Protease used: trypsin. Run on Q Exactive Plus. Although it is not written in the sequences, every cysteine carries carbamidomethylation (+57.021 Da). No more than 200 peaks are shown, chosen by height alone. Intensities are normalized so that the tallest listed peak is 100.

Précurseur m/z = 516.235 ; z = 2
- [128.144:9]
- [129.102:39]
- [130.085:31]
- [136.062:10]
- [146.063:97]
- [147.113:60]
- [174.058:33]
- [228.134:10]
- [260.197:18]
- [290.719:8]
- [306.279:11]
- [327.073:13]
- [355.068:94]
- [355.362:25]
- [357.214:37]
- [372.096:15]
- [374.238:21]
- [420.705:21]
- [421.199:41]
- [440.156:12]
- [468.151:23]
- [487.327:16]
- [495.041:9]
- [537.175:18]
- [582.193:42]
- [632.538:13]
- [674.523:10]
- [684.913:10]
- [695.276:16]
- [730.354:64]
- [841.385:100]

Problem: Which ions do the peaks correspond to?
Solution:
- 147.11: y1
- 260.20: y2
- 374.24: y3
- 487.33: y4
- 730.35: y5
- 174.06: b1
- 129.10: y1-H2O
- 130.09: y1-NH3
- 357.21: y3-NH3
- 841.39: y6-NH3
- 421.20: y6-NH3++
- 146.06: a1
- 228.13: int. LN
- 372.10: int. QY(+79.97)

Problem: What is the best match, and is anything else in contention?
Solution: (+42.01)-MQY(+79.97)LNIK
Confidence: confident